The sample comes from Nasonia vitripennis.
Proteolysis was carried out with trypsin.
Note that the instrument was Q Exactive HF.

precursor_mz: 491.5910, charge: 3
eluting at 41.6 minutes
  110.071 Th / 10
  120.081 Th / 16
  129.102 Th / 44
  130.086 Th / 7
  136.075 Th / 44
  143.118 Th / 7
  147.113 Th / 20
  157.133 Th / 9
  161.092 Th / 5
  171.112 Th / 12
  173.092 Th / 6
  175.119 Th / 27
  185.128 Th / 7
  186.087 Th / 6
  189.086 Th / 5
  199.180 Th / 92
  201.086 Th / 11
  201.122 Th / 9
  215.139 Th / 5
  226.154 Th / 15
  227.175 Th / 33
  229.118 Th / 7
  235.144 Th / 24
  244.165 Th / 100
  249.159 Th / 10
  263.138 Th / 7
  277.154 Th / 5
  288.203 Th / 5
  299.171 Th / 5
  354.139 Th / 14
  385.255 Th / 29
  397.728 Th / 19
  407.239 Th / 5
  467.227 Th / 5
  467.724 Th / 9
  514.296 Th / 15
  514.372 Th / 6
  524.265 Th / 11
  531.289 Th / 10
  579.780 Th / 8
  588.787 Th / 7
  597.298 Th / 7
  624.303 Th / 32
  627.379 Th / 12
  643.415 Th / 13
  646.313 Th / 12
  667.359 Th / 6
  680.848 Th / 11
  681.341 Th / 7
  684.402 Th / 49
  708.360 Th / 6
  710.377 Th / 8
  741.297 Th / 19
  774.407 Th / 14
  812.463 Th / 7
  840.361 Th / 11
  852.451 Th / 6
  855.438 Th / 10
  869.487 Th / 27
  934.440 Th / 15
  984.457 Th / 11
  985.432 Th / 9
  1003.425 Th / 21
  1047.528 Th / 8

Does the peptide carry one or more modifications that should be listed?
Yes. Modification entry: carbamidomethylation on C6.

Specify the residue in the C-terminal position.
Lysine, written K.

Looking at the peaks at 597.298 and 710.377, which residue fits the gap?
Difference 113.079, in line with leucine or isoleucine (L/I) (residue mass 113.084).

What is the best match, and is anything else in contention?
ILYVNC(cam)IHTDPK - 0.99

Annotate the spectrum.
imm(H) = 110.071 | y1-H2O = 129.102 | y1-NH3 = 130.086 | imm(Y) = 136.075 | y1 = 147.113 | a2 = 199.180 | y2-H2O = 226.154 | b2 = 227.175 | y2 = 244.165 | int HTD = 354.139 | int IHTD = 467.227 | y5 = 597.298 | y6 = 710.377 | y8 = 984.457
Looks chimeric with: ILAELC(cam)KDNIER, 3+, precursor 491.93. Ions: y1 = 175.119 | y4 = 531.289 | y5 = 646.313 | y6 = 774.407 | y7 = 934.440 | y8 = 1047.528